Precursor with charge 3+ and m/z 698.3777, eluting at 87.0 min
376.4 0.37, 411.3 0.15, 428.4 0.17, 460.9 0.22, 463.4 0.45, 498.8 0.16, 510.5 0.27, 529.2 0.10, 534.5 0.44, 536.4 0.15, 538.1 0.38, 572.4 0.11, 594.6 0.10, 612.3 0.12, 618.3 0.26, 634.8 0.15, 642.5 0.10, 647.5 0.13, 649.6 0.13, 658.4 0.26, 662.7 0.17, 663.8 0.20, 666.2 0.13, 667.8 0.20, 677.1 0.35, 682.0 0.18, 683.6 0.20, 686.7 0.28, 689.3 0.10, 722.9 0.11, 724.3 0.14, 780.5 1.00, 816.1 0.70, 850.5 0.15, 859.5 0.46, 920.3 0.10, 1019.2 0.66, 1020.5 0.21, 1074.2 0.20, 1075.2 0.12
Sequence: (+229.16)-ESNNM(+15.99)VVPAMQLASK(+229.16) (prob. 90%)
Elemental formula: C83[13C]8H155N21[15N]2O28S2; Explained intensity: 46%; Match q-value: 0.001; Measured neutral mass: 2092.111 Da; Order not shown by the fragments: E1-V7, P8-A9, M10-Q11
Labelled peaks: y1 (376.4); y2 (463.4); b7^2 (510.5); y3 (534.5); y8^2 (538.1); b9^2 (594.6); y4 (647.5); b11^2 (724.3); b12^2 (780.5); b13^2 (816.1); b14-H2O^2 (850.5); b14^2 (859.5)

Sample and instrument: The sample was sourced from Homo sapiens. Sample conditions: run type: fraction series; material: hiPSC-derived pancreatic endocrine cells and adult pancreatic islets (mixed in TMT pool); extract: basic pH reversed-phase peptide fraction. Digestion was done with trypsin. Spectra were recorded on Orbitrap Fusion using CID fragmentation. Fragment masses are of low resolution, good to about 0.5 m/z.